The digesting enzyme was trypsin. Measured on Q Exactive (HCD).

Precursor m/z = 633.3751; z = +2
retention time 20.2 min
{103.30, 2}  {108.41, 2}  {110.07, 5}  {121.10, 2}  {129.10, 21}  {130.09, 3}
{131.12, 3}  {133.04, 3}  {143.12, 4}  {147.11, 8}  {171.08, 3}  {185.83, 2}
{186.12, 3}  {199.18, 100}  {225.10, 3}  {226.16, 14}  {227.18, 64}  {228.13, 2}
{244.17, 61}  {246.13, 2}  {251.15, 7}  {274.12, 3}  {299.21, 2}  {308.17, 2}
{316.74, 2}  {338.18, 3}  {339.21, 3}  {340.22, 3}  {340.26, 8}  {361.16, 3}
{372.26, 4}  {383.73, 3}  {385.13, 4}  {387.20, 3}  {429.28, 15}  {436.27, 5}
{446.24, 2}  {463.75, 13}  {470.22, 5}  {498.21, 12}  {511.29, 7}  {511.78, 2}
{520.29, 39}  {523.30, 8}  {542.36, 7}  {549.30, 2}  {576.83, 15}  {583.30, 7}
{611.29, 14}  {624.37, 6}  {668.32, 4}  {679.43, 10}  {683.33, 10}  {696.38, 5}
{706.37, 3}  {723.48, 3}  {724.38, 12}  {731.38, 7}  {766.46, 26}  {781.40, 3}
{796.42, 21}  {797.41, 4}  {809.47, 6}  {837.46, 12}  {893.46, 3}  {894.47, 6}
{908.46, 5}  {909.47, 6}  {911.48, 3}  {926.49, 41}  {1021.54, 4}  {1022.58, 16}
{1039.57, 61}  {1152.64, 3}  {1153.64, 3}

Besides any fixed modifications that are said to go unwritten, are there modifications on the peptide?
Modified: yes (carbamidomethylation on C4).

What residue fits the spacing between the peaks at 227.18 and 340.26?
It works out to 113.08, which fits leucine or isoleucine (L/I) (residue mass 113.08).

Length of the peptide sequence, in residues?
It contains 11 residues.

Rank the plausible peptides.
LILC(+57.02)SHLGKPK, probability 0.99

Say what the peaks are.
a2 199.18, b2 227.18, y2 244.17, y9 1039.57, y8 926.49, y9^2 520.29, y7 766.46, y1-H2O 129.10, b9 1022.58, y4 429.28, y10^2 576.83, y2-H2O 226.16, y8^2 463.75, b7 837.46, internal LC(+57.02)SH 498.21, b6 724.38, y6 679.43, b3 340.26, y1 147.11, y9-H2O^2 511.29, y5 542.36, internal HL 251.15, prec-H2O^2 624.37, b8 894.47, a7 809.47, y8-NH3 909.47, a6 696.38, Imm-H 110.07, internal HLGK 436.27, y3 372.26, internal C(+57.02)SH 385.13, y10 isotope 1153.64, y1-NH3 130.09, Imm-C(cam) 133.04, y10 1152.64, internal LC(+57.02) 274.12, b6-H2O 706.37, internal GK 186.12, internal SH 225.10, internal SHL 338.18, y6^2 340.22, internal LC(+57.02)S 361.16, y7^2 383.73, internal HLG 308.17, internal LGK 299.21, internal LC(+57.02)-CO 246.13, y9-NH3^2 511.78

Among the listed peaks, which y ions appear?
y1, y2, y3, y4, y5, y6, y7, y8, y9 and y10.

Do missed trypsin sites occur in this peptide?
No missed cleavages.

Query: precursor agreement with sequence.
The calculated m/z comes out at 633.3736, for an error of +2.4 ppm.

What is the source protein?
Phosphoglycerate kinase (pgk, B0MGD2, Anaerostipes caccae), residues 55 to 65.